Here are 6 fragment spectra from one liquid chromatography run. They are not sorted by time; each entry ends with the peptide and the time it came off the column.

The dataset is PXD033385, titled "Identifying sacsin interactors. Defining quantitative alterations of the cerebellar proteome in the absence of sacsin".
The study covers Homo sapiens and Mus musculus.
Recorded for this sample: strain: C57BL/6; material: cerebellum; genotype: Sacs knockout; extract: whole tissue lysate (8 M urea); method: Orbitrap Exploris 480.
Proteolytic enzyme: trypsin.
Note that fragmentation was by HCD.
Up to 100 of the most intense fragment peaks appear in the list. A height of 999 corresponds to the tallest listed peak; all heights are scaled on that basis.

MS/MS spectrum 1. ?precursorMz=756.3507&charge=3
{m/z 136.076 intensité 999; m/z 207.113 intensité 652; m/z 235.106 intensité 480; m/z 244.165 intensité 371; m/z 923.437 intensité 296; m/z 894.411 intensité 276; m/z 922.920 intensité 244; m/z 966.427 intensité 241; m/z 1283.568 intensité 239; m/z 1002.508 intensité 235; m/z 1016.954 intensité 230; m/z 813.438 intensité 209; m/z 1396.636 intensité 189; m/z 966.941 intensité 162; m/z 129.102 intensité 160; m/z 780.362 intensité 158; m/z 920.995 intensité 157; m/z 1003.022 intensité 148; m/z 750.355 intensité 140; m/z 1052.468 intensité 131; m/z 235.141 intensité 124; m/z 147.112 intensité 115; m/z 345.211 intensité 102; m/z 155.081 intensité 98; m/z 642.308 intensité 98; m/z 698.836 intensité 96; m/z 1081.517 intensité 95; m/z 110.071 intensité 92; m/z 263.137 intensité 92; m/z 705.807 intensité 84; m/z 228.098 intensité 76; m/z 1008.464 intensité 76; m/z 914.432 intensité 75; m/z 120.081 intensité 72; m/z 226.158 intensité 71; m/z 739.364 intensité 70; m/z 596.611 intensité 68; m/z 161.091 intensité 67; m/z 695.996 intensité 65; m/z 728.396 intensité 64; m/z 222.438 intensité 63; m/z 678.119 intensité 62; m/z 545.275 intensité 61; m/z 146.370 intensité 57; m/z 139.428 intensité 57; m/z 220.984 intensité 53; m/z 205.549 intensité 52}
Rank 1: YATSGPMYLSDHENVGAETPK
Confidence: 0.99
Peak assignments: 110.071 is Imm-H | 129.102 is y1-H2O | 136.076 is Imm-Y | 147.112 is y1 | 155.081 is int(GP) | 207.113 is a2 | 235.106 is b2 | 244.165 is y2 | 345.211 is y3 | 698.836 is y13++ | 750.355 is prec-H2O+++ | 780.362 is y14++ | 894.411 is y16++ | 922.920 is y17++ | 966.427 is y18++ | 1008.464 is y19-NH3++ | 1016.954 is y19++ | 1052.468 is y20++ | 1081.517 is y10 | 1283.568 is y12 | 1396.636 is y13
Recorded at 37.6 min

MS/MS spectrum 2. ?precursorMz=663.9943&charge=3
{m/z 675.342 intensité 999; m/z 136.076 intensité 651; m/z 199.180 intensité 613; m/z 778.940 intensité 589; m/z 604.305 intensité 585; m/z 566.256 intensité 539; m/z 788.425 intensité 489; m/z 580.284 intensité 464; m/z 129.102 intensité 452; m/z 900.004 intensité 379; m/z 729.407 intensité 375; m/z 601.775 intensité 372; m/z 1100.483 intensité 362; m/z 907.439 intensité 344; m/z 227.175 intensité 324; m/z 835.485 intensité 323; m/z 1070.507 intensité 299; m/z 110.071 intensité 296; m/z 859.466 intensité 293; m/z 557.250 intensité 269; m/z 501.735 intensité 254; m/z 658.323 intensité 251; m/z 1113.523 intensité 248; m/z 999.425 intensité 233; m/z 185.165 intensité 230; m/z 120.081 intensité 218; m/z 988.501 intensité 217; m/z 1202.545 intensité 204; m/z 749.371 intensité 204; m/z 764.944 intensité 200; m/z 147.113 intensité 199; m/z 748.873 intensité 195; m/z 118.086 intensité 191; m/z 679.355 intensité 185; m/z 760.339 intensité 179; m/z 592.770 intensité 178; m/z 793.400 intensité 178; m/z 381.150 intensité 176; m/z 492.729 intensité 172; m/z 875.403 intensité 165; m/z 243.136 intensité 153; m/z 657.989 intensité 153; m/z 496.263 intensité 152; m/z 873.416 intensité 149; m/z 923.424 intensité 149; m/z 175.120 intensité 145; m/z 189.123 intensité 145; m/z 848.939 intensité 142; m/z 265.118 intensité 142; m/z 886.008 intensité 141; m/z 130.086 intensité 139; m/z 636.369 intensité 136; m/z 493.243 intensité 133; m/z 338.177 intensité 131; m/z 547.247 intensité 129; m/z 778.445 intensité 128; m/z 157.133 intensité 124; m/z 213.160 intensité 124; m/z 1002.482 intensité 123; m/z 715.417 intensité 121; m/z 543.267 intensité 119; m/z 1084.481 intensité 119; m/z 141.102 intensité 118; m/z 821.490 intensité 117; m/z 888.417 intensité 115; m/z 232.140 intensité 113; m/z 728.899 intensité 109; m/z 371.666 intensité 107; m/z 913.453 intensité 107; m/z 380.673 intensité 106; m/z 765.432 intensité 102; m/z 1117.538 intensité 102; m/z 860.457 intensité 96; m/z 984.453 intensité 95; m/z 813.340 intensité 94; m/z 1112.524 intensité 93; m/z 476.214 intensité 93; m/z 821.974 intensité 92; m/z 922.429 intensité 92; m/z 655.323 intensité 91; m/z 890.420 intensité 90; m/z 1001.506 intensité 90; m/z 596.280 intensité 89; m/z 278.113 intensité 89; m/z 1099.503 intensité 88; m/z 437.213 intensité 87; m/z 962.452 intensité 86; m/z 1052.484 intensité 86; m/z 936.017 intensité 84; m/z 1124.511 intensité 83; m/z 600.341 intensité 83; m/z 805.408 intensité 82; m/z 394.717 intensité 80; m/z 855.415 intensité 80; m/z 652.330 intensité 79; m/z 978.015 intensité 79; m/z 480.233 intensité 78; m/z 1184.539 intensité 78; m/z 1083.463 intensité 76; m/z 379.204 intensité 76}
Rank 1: ENHIHELEEALAGERDK
Confidence: 0.99
Peak assignments: 110.071 is Imm-H | 129.102 is y1-H2O | 130.086 is y1-NH3 | 147.113 is y1 | 338.177 is y6++ | 371.666 is b6-H2O++ | 380.673 is b6++ | 381.150 is b3 | 394.717 is y7++ | 437.213 is b7++ | 492.729 is b8-H2O++ | 501.735 is b8++ | 557.250 is b9-H2O++ | 566.256 is b9++ | 592.770 is b10-H2O++ | 601.775 is b10++ | 604.305 is y5 | 657.989 is prec-H2O+++ | 658.323 is b11++ | 675.342 is y6 | 748.873 is y13++ | 749.371 is y13++ iso1 | 760.339 is b6 | 788.425 is y7 | 805.408 is y14++ | 855.415 is b7-H2O | 859.466 is y8 | 873.416 is b7 | 922.429 is b16++ | 984.453 is b8-H2O | 988.501 is y9 | 1002.482 is b8 | 1117.538 is y10 | 1184.539 is b10-H2O | 1202.545 is b10
Recorded at 43.7 min

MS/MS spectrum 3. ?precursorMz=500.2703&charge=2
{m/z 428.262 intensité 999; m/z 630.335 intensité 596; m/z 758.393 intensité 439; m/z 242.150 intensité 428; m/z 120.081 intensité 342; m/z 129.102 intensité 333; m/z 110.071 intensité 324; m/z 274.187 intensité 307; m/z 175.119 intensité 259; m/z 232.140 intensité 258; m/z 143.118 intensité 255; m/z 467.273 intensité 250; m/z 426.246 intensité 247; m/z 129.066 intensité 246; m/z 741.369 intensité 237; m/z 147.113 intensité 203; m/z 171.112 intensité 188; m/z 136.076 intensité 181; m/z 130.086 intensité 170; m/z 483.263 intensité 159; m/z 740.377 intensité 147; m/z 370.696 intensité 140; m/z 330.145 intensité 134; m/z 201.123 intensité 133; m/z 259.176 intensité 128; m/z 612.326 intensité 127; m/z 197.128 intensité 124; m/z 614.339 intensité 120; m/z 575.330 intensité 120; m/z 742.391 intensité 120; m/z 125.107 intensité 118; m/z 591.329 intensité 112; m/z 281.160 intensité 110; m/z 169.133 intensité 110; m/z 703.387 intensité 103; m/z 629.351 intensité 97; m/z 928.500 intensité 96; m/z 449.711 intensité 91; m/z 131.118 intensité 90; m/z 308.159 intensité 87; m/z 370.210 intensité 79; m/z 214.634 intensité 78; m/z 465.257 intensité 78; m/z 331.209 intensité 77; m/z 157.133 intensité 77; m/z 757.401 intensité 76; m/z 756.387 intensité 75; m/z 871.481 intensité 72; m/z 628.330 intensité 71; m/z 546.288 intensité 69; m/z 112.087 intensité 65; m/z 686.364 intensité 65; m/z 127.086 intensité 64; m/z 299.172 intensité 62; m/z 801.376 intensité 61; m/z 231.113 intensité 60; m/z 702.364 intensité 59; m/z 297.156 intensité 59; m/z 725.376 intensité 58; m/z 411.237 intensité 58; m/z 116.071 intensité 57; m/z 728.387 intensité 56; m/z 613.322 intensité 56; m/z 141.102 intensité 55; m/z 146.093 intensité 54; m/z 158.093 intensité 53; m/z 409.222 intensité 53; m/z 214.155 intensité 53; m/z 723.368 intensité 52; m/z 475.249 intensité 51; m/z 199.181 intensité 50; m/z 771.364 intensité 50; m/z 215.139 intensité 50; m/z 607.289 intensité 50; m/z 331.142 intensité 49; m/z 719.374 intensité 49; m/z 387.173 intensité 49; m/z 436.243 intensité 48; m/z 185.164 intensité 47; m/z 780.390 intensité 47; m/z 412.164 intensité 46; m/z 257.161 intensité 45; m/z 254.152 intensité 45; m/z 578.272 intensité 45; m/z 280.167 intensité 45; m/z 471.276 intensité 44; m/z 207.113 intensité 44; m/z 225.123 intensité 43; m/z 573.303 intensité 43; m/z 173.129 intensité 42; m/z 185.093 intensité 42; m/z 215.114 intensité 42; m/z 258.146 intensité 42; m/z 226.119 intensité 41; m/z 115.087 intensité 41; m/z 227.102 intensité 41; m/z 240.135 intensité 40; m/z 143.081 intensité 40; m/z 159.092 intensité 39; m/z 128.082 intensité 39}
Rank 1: QIGAGFRPPG
Confidence: 0.99
Peak assignments: 112.087 is Imm-R-NH3 | 120.081 is Imm-F | 214.155 is a2 | 225.123 is b2-NH3 | 242.150 is b2 | 281.160 is b3-H2O | 299.172 is b3 | 370.210 is b4 | 409.222 is b5-H2O | 426.246 is y4 | 436.243 is y9++ | 630.335 is y6 | 741.369 is y8-NH3 | 758.393 is y8 | 871.481 is y9
Recorded at 41.4 min

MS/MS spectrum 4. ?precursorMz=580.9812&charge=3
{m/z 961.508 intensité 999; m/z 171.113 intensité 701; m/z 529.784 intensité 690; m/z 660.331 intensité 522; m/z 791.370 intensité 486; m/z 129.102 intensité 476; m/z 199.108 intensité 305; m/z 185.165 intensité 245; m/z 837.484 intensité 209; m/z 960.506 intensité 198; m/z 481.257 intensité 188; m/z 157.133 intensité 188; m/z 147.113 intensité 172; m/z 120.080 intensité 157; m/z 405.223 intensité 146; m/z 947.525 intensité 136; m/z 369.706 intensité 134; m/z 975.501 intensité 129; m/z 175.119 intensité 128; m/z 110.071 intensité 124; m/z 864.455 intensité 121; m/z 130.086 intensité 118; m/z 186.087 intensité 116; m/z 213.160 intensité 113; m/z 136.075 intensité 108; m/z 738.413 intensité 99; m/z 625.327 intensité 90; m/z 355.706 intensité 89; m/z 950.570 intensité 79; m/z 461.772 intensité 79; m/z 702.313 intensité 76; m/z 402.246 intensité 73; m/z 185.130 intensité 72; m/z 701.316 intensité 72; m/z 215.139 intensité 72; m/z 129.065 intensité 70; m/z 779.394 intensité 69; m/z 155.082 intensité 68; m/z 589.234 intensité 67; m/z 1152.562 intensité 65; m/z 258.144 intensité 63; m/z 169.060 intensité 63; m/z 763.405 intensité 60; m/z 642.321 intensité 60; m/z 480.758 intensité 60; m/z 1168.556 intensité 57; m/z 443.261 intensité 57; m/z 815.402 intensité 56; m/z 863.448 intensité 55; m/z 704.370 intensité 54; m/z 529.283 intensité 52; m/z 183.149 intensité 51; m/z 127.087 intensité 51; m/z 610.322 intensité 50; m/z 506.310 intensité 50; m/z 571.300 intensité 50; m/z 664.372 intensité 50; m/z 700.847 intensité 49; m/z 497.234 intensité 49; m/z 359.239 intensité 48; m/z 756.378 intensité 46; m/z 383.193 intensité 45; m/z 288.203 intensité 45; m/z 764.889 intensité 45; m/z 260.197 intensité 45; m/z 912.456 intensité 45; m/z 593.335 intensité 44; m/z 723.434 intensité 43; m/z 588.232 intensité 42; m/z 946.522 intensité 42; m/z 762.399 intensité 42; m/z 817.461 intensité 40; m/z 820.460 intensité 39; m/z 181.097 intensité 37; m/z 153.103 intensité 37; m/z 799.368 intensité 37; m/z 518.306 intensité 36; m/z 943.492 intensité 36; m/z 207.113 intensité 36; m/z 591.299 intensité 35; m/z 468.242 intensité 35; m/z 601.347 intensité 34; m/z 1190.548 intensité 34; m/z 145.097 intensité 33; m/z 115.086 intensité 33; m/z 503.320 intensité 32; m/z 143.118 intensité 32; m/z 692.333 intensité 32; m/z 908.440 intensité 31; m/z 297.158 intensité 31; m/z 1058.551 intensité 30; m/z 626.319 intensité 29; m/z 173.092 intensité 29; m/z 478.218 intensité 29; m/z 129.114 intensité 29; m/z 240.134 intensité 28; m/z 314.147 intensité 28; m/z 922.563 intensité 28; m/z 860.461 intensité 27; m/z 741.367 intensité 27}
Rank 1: VLKPLGDNLMEENIR
Confidence: 0.99
Peak assignments: 129.114 is Imm-R | 175.119 is y1 | 185.165 is a2 | 213.160 is b2 | 288.203 is y2 | 383.193 is int(PLGD) | 402.246 is y3 | 497.234 is int(PLGDN) | 610.322 is int(PLGDNL) | 642.321 is y5-H2O | 660.331 is y5 | 692.333 is y12-NH3++ | 700.847 is y12++ | 723.434 is b7 | 756.378 is y13-NH3++ | 764.889 is y13++ | 791.370 is y6 | 820.460 is b8-NH3 | 837.484 is b8 | 950.570 is b9 | 1190.548 is y10
Recorded at 46.9 min

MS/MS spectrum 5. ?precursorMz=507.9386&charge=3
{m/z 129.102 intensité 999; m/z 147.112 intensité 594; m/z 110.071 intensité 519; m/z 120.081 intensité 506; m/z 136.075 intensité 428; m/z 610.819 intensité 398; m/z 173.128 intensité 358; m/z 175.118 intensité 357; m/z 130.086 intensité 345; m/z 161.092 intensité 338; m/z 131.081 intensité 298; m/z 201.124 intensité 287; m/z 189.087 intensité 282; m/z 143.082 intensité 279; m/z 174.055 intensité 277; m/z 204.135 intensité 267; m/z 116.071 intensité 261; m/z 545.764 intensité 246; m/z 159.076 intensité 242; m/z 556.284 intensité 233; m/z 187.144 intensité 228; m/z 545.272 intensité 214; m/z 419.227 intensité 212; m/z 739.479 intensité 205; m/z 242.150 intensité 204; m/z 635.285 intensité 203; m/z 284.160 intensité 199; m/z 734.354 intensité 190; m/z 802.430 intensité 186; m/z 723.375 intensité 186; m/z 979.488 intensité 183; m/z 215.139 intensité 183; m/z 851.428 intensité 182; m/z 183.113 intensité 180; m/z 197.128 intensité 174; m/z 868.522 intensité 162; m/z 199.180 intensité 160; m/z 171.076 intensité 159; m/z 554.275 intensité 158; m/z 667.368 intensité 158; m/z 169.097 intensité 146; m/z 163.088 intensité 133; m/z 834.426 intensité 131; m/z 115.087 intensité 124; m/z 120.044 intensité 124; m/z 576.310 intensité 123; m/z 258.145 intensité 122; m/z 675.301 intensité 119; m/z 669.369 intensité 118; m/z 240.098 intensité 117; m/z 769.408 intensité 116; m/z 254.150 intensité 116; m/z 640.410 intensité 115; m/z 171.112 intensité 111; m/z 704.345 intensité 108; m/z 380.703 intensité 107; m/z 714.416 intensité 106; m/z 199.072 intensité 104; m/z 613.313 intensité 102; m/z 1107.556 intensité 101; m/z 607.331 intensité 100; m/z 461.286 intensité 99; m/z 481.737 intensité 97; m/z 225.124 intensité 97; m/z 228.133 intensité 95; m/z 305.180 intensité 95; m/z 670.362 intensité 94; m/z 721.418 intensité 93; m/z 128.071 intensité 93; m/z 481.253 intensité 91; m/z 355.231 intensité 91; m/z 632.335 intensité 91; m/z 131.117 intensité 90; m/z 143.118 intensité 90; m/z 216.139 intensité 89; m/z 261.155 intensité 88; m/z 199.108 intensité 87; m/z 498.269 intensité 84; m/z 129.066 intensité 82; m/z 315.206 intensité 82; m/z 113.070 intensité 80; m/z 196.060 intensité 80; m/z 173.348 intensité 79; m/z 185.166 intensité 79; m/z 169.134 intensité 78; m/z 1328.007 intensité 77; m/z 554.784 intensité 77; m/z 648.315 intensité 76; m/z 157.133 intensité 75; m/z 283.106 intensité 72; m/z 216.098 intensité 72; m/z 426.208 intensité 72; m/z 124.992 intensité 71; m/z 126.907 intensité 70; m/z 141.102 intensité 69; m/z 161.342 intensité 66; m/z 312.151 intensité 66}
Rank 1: STILQQQFN(deam)RTGK
Confidence: 0.99
Peak assignments: 120.081 is Imm-F | 129.102 is y1-H2O | 130.086 is y1-NH3 | 147.112 is y1 | 161.092 is a2 | 171.076 is b2-H2O | 189.087 is b2 | 204.135 is y2 | 284.160 is b3-H2O | 305.180 is y3 | 355.231 is int(ILQ) | 461.286 is y4 | 481.253 is y8-H2O++ | 481.737 is y8-NH3++ | 498.269 is int(LQQQ) | 545.272 is y9-H2O++ | 545.764 is y9-NH3++ | 554.275 is y9++ | 576.310 is y5 | 610.819 is y10++ | 667.368 is y11++ | 723.375 is y6 | 834.426 is y7-NH3 | 851.428 is y7 | 979.488 is y8 | 1107.556 is y9
Recorded at 33.2 min

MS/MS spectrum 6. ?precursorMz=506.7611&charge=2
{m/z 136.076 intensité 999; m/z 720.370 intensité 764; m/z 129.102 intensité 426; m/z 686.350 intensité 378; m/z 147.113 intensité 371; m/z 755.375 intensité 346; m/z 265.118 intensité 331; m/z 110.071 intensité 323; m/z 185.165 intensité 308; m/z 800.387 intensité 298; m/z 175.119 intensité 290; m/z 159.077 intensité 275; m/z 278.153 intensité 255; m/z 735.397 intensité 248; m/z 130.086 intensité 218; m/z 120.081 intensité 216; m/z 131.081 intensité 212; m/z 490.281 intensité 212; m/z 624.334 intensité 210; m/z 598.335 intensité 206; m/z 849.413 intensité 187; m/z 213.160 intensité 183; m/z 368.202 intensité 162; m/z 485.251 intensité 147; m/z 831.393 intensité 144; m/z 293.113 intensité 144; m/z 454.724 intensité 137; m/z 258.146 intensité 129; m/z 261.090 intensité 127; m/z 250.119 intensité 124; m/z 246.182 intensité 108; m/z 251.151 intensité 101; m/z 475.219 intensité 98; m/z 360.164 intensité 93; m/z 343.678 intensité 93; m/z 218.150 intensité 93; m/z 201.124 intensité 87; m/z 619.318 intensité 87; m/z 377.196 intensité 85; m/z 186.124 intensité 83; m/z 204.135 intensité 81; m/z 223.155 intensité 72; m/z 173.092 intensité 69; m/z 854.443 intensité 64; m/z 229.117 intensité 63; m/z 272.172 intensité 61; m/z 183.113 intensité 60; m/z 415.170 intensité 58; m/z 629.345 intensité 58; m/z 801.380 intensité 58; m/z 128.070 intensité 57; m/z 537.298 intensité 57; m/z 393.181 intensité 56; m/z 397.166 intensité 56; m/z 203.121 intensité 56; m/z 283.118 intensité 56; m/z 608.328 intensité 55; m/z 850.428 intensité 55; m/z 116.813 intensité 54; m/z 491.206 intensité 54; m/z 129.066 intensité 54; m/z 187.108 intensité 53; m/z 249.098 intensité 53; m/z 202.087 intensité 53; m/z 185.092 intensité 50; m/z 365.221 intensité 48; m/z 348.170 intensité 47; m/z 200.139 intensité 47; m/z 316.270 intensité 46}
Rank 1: SAVMSATFAK
Confidence: 0.99
Peak assignments: 120.081 is Imm-F | 129.102 is y1-H2O | 130.086 is y1-NH3 | 131.081 is a2 | 147.113 is y1 | 159.077 is b2 | 200.139 is y2-H2O | 201.124 is y2-NH3 | 218.150 is y2 | 258.146 is b3 | 365.221 is y3 | 537.298 is y5 | 624.334 is y6 | 755.375 is y7 | 854.443 is y8
Recorded at 28.8 min